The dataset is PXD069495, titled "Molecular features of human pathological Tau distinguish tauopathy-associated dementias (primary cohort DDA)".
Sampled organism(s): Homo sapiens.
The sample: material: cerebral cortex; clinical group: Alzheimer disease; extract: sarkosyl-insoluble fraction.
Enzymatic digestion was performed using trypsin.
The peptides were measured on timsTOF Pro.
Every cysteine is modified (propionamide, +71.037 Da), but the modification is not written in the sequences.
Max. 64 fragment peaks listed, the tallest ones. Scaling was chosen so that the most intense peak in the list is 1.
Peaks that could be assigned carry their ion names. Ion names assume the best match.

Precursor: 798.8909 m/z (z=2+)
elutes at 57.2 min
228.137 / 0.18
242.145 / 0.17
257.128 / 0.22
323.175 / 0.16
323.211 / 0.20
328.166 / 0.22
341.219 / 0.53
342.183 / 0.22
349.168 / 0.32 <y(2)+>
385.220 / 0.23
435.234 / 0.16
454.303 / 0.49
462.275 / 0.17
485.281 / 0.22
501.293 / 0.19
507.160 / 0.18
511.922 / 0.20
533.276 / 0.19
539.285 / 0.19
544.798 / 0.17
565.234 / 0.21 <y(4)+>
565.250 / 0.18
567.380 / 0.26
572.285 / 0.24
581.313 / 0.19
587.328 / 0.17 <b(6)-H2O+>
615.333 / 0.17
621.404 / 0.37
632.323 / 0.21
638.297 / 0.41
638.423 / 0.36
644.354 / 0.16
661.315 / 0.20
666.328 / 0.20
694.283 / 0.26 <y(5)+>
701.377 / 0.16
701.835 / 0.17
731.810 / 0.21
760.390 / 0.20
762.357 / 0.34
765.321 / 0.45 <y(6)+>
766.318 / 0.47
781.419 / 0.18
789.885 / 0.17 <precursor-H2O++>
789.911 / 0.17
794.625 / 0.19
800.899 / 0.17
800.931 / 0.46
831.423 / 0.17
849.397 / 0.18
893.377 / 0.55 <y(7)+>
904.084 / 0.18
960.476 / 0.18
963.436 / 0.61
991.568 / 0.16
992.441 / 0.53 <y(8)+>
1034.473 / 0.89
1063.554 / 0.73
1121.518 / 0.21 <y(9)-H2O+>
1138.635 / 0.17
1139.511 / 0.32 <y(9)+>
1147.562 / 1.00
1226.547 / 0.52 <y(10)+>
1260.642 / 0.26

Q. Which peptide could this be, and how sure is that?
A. TLGVSFVQAESECR - near certain

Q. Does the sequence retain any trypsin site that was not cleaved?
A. Count: 0.